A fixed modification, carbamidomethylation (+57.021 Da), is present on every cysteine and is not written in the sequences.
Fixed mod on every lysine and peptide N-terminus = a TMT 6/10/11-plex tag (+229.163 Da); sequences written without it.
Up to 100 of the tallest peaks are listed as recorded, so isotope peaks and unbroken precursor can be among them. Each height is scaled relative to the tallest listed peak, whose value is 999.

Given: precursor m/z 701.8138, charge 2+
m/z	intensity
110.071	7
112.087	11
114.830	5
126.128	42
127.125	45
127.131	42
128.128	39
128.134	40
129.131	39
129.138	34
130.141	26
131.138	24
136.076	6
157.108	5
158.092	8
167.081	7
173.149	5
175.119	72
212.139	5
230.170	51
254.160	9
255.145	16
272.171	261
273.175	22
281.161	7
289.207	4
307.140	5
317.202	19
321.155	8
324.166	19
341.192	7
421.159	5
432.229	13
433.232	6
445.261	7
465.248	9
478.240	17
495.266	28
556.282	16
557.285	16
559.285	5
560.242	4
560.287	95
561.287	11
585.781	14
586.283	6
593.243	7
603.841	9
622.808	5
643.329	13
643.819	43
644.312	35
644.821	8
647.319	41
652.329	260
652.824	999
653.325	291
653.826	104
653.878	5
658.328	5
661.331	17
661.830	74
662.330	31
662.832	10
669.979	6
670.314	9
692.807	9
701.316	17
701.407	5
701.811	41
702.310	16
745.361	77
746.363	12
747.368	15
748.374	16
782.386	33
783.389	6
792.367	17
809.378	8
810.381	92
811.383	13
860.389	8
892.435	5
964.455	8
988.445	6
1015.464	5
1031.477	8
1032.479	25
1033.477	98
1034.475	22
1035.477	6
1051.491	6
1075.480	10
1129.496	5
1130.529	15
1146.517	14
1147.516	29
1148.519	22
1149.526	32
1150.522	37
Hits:
1. SQDSYPGS[Phospho]PR - 99%
Chemical formula: C53[13C]4H89N15[15N]O23P | Explained intensity: 75% | Backbone bonds with an ion: 8 of 9 | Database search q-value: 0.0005 | Protein's organism: Danio rerio | Observed mass: 1401.613 Da | Stretches of unproven order: P6-G7
Assignments: 112.087: R-NH3 immonium, 126.128: tag reporter, 127.125: tag reporter, 127.131: tag reporter, 128.128: tag reporter, 128.134: tag reporter, 129.131: tag reporter, 129.138: tag reporter, 130.141: tag reporter, 131.138: tag reporter, 136.076: Y immonium, 157.108: y1-H2O, 158.092: y1-NH3, 175.119: y1, 230.170: whole tag, 254.160: y2-H2O, 255.145: y2-NH3, 272.171: y2, 273.175: y2 13C, 289.207: a1, 317.202: b1, 341.192: y3-H3PO4, 421.159: y3-H2O, 445.261: b2, 495.266: y5-H3PO4, 560.287: b3, 561.287: b3 13C, 593.243: y5, 647.319: b4, 652.824: precursor-H3PO4^2, 653.325: precursor-H3PO4^2 13C, 653.826: precursor-H3PO4^2 13C2, 658.328: y6-H3PO4, 692.807: precursor-H2O^2, 701.811: precursor^2, 702.310: precursor^2 13C, 745.361: y7-H3PO4, 746.363: y7-H3PO4 13C, 782.386: a5, 783.389: a5 13C, 792.367: b5-H2O, 810.381: b5, 811.383: b5 13C, 860.389: y8-H3PO4, 964.455: b7, 988.445: y9-H3PO4, 1033.477: b8-H3PO4, 1034.475: b8-H3PO4 13C, 1035.477: b8-H3PO4 13C2, 1130.529: b9-H3PO4

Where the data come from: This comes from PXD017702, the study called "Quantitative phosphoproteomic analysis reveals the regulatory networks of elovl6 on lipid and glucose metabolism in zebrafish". Sample source (organism): Danio rerio. The sample: material: liver; extract: IMAC phosphopeptide enrichment; tmt mix: wild type and elovl6 knockout livers. Protein digestion was performed with trypsin. Mass spectrometer Q Exactive Plus, fragmentation HCD.